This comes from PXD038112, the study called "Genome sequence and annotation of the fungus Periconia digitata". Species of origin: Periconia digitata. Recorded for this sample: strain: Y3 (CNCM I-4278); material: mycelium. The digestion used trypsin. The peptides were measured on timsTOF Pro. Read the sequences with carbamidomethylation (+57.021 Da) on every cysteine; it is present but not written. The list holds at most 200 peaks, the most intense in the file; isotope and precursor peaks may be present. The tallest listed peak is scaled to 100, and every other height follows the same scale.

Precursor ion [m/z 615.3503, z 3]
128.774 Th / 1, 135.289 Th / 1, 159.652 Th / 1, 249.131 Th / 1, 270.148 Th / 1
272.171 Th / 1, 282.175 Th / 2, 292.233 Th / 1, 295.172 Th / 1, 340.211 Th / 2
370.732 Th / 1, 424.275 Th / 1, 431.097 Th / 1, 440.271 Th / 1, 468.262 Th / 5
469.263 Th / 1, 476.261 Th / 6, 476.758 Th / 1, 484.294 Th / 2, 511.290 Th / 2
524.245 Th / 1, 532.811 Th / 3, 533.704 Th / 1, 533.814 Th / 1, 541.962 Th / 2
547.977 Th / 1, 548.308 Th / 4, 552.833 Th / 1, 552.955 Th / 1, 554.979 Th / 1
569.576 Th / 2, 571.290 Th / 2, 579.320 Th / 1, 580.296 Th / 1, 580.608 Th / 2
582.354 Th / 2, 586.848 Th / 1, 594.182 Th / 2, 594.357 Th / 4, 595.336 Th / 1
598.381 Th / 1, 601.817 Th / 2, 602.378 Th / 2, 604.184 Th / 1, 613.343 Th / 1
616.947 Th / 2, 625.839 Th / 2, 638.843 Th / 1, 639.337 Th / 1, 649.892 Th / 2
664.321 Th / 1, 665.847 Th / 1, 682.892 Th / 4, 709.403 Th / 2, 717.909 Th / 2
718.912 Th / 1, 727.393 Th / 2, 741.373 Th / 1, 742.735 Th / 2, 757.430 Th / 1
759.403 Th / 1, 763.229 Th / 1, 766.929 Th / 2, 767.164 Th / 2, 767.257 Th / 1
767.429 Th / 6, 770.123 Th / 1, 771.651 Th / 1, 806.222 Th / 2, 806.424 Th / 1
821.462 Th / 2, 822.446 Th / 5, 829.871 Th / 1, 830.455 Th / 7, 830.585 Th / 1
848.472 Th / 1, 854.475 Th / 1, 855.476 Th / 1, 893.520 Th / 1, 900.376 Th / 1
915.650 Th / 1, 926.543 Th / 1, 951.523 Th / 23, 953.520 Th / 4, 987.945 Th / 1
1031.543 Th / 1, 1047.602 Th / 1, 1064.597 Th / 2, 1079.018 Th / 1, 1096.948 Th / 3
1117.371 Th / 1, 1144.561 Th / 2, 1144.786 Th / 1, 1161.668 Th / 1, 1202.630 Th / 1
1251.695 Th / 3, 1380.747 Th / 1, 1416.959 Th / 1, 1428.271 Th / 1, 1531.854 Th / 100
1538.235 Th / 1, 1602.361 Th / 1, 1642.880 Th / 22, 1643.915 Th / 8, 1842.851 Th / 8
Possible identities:
1) AIQPAIWIPHDTIGIAK	highly likely
PTMs: none
Calculated mass: 1843.0356 Da
Matched intensity: 60%
Bonds covered: 8 of 16
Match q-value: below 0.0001
Protein match: DUF221-domain-containing protein (PDIGIT_LOCUS5722, A0A9W4XTW9)
Protein's organism: Periconia digitata
Residues the ladder does not order: A1-I2, A5-I6, H10-D11, T12-K17
Fragment ions: 295.172 = b3-H2O+ | 476.261 = y9++ | 476.758 = y9++ 13C | 511.290 = y14+++ | 532.811 = y10++ | 594.357 = b6+ | 602.378 = y6+ | 625.839 = y11++ | 709.403 = y13-NH3++ | 717.909 = y13++ | 757.430 = y14-H2O++ | 821.462 = y15-H2O++ | 830.455 = y15++ | 854.475 = y8+ | 893.520 = b8+ | 951.523 = y9+ | 1064.597 = y10+ | 1531.854 = y14+ | 1642.880 = y15-NH3+